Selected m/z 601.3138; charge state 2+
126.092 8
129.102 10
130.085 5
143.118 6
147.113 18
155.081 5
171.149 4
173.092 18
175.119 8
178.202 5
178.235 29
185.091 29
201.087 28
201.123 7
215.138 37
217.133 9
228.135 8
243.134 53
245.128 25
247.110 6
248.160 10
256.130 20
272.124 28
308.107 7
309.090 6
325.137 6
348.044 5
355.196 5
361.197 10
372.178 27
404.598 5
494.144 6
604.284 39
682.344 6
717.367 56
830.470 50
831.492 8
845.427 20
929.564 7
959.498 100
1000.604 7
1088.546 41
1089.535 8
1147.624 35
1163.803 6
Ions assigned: 175.119 y1, 361.197 y2, 604.284 y4, 717.367 y5, 959.498 y7, 1088.546 y8, 243.134 b2, 372.178 b3, 215.138 a2, 228.135 int IN
Putative IDs:
- IEEIINEWR | confident, 99%
Mods: none | Elemental formula: C54H84N14O17 | Intensity explained: 45% | Bond coverage: 7 of 8 | Protein's organism: Trichoplusia ni | Observed mass: 1200.613 Da | Stretches of unproven order: N6-E7

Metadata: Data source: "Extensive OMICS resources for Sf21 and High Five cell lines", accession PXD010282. The study covers Spodoptera frugiperda and Trichoplusia ni. Conditions of this sample: strain: High Five; material: cells; extract: tryptic peptides, high pH reversed-phase prefractionated; method: MaxQuant Andromeda peak list, HCD FTMS. The proteins underwent trypsin digestion. Multiply charged fragments may be listed at their singly charged m/z, since the data were charge-deconvoluted.